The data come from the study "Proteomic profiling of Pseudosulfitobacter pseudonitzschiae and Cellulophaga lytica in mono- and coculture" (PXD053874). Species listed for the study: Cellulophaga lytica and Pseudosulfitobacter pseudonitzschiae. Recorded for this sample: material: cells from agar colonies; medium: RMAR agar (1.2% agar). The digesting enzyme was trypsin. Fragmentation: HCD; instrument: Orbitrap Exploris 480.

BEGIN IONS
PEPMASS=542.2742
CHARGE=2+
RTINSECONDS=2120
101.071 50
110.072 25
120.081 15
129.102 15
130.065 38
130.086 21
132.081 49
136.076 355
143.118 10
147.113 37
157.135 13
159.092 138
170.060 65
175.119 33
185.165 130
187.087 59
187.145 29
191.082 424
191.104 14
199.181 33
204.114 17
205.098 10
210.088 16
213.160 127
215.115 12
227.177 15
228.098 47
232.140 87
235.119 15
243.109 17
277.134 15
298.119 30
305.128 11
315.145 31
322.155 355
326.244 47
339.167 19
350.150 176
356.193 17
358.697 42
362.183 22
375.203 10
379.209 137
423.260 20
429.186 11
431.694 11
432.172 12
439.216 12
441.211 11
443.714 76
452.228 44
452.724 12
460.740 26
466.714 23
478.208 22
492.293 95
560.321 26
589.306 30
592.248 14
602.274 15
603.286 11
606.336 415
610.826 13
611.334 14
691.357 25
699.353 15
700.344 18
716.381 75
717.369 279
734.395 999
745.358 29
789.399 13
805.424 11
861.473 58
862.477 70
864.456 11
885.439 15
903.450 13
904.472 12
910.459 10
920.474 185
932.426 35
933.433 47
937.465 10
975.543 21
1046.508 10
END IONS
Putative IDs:
1. YWQNLFGR: near certain, 99%
Chemical formula: C52H70N14O12 | Monoisotopic mass: 1082.5298 Da | Cleavages seen: 7 of 7 | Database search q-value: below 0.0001 | From protein: Cytochrome c domain-containing protein (Celly_0453, F0R9G6) | Residues: 801-808 | Taxon: Cellulophaga lytica | Residues the ladder does not order: none
Ion assignments: 734.40 y(6), 606.34 y(5), 136.08 imm Y, 322.16 a(2), 717.37 y(6)-NH3, 920.47 y(7), 350.15 b(2), 159.09 imm W, 379.21 y(3), 492.29 y(4), 232.14 y(2), 101.07 imm Q, 452.23 y(7)-NH3^2, 175.12 y(1), 315.15 int(WQ), 589.31 y(5)-NH3, 460.74 y(7)^2, 362.18 y(3)-NH3, 478.21 b(3), 243.11 int(QN), 356.19 int(QNL), 120.08 imm F, 592.25 b(4), 903.45 y(7)-NH3, 215.12 y(2)-NH3, 429.19 int(WQN), 205.10 int(FG), 375.20 int(NLF)
Likely also present: IVIIPHKNPDGDAIGSTLGLMHYLK (5+, m/z 541.30): 147.11 y(1), 213.16 b(2), 326.24 b(3), 423.26 y(3), 560.32 y(4), 691.36 y(5)